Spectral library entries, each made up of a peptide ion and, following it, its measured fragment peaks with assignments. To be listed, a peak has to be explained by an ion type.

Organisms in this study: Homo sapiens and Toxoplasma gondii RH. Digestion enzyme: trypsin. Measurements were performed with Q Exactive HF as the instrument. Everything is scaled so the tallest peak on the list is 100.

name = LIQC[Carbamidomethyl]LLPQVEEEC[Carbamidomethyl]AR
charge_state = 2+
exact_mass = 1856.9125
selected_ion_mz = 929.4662
# mass,RA,Annotation
355.2361,1,b(3)
387.2067,2,int. C[Carbamidomethyl]LL
402.1814,2,int. IQC[Carbamidomethyl]
498.2402,2,b(4)-17
515.2653,3,b(4)
628.3497,2,b(5)
664.2737,2,y(5)
793.3195,2,y(6)
807.3824,3,y(13)-18^2
892.3885,4,y(7)
1003.4286,2,y(8)-17
1100.4751,5,y(9)-17
1117.4968,100,y(9)
1230.5847,19,y(10)
1343.6571,10,y(11)
1503.6910,11,y(12)
$$$$
Est. probability: 99%

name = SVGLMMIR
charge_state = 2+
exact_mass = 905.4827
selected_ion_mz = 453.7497
# mass,RA,Annotation
159.1132,10,a(2)
175.1194,6,y(1)
187.1082,2,b(2)
271.1770,2,y(2)-17
288.2028,1,y(2)
302.1529,3,int. GLM
402.2183,1,y(3)-17
419.2444,4,y(3)
533.2596,1,y(4)-17
550.2853,14,y(4)
663.3683,4,y(5)
720.3909,100,y(6)
$$$$
Est. probability: 99%